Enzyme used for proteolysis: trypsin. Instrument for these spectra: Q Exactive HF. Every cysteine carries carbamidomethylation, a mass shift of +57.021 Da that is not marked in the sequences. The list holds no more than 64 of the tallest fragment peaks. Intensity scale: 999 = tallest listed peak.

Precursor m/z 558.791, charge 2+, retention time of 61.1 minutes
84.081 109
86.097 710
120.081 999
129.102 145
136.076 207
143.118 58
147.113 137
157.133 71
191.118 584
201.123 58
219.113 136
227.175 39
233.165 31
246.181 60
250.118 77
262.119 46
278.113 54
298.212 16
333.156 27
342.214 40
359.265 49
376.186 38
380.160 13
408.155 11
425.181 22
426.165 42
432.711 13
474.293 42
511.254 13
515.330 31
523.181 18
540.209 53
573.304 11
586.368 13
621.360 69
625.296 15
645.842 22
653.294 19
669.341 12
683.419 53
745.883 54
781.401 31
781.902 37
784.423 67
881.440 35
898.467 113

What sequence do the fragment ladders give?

The precursor m/z of 558.791 at charge 2+ translates to a neutral mass of 1115.567 Da.

For the y series, read from the C-terminus and start from water plus a proton (19.018):
y1 147.113: +128.095 = K
y2 246.181: +99.068 = V
y3 359.265: +113.084 = L/I
y4 474.293: +115.028 = D
y5 621.360: +147.067 = F
y6 784.423: +163.063 = Y
y7 898.467: +114.044 = N
Spacing between the final y ion and MH+: 218.11 = a gap consistent with A + F

b ladder as read from the N-terminus, with a proton (1.007) as the base:
b2 219.113: +218.106 = a gap consistent with A + F
b3 333.156: +114.043 = N

So far the sequence reads (218.106 Da)NYFDLVK, with masses in place of the unread parts. Read L as L or I.

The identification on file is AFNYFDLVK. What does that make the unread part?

218.106 Da is AF, whose residues add up to 218.106.
The whole peptide comes to 1115.565 Da, against 1115.567 measured.

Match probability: 99%
Identified fragments: K-NH3 immonium 84.081, L/I immonium 86.097, F immonium 120.081, y1-H2O 129.102, Y immonium 136.076, y1 147.113, a2 191.118, b2 219.113, y2 246.181, int(NY-CO) 250.118, int(FN) 262.119, int(NY) 278.113, b3 333.156, y3 359.265, int(FDL) 376.186, int(FNY) 425.181, int(YFD) 426.165, y4 474.293, int(NYFD) 540.209, y5 621.360, y6 784.423, y7-NH3 881.440, y7 898.467